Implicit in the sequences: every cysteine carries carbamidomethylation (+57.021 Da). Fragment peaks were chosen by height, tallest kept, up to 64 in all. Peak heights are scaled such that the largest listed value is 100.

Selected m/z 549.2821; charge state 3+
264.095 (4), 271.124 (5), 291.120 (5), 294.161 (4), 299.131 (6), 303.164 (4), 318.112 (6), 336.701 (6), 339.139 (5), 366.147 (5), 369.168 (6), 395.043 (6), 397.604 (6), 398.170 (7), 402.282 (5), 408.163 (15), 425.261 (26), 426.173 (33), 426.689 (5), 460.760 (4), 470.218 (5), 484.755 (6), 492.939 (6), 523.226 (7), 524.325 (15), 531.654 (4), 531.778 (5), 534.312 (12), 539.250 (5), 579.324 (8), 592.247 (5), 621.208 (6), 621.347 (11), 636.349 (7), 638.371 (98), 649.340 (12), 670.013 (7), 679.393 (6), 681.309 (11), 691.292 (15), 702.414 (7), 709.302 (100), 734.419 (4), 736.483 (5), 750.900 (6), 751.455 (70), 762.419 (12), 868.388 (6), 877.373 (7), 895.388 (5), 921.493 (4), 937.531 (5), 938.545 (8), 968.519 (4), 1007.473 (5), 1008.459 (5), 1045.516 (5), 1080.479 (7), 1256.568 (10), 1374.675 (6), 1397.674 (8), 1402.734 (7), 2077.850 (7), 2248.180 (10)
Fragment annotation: 425.261 [y3], 524.325 [y4], 638.371 [y5], 751.455 [y6], 937.531 [y7], 339.139 [b3], 426.173 [b4], 523.226 [b5], 709.302 [b6], 895.388 [b7], 1008.459 [b8], 621.347 [y5-NH3], 734.419 [y6-NH3], 460.760 [y7-NH3 2+], 408.163 [b4-H2O], 691.292 [b6-H2O], 877.373 [b7-H2O], 681.309 [a6], 299.131 [internal NSP], 470.218 [internal PWW]
Candidates:
1) HSNSPWWLNVIHR (secure, 99%)
Modified residues: none; Protein: E3 ubiquitin-protein ligase SHPRH (Shprh, Q7TPQ3); Protein positions: 1127-1139; Precursor neutral mass: 1644.824 Da; Peptide ends: one end was not made by the enzyme; Stretches of unproven order: H1-N3, I11-R13

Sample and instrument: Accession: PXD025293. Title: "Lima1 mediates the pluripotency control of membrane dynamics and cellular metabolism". Sample source (organism): Mus musculus. The sample: treatment: proximity-dependent biotinylation of Lima1 interactors; extract: anti-biotin antibody enrichment of biotinylated peptides. The peptides come from proteins digested with trypsin. MS/MS acquired on timsTOF Pro. Fragments with a clear isotope pattern were recalculated as singly charged ions.